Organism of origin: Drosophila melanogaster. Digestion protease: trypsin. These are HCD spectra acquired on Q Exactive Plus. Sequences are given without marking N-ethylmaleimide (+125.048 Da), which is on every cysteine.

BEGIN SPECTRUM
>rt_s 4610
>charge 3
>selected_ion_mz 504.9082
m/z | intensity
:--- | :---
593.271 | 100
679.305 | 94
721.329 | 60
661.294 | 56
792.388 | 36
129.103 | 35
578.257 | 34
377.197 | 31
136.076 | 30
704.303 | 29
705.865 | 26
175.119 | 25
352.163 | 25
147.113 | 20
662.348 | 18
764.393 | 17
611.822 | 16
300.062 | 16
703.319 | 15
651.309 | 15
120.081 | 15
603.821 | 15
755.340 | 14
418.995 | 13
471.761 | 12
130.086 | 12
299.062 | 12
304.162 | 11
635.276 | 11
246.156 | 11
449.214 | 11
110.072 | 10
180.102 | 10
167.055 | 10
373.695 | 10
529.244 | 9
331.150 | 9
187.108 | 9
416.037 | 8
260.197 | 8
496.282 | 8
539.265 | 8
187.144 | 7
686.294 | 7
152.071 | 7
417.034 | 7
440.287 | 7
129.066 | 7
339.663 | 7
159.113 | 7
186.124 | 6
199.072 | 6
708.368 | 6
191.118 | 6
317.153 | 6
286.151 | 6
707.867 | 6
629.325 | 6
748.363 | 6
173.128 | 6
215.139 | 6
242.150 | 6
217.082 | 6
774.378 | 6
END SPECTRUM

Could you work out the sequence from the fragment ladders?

Precursor m/z 504.9082, charge 3+, neutral mass 1511.703 Da.

y ladder (C-terminus first), start = water + proton (19.018):
y1 175.119: +156.101 = R
y2 246.156: +71.037 = A
y3 377.197: +131.041 = M
y5 593.271: +216.074 = tentatively D + T, or E + S, order unknown
y6 721.329: +128.058 = Q
From the end of the y ladder to the whole peptide (MH+): 791.38 = an open gap

b ions, from the N-terminus, starting at a proton (1.007):
b2 286.151: +285.144 = tentatively E + R, or V + W, order unknown
b3 449.214: +163.063 = Y
b4 578.257: +129.043 = E
b5 679.305: +101.048 = T
b6 792.388: +113.083 = L/I

Putting the steps together: <285.144>YETLQ<216.074>MAR. This is not a full sequence. Leu and Ile weigh the same, so both are written L.

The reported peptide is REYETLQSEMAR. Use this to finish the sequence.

- RE: calculated 285.144, observed 285.144
- SE: calculated 216.075, observed 216.074
Total: 1511.704 Da calculated, 1511.703 Da from the precursor.

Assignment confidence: 99%
Interpreted peaks: 136.076 is imm Y, 175.119 is y1, 187.144 is int. TL-CO, 199.072 is int. SE-H2O, 215.139 is int. TL, 217.082 is int. SE, 242.150 is int. LQ, 246.156 is y2, 286.151 is b2, 331.150 is b5-H2O²⁺, 352.163 is y6-H2O²⁺, 377.197 is y3, 449.214 is b3, 578.257 is b4, 593.271 is y5, 651.309 is a5, 661.294 is b5-H2O, 679.305 is b5, 703.319 is y6-H2O, 704.303 is y6-NH3, 721.329 is y6, 764.393 is a6, 774.378 is b6-H2O, 792.388 is b6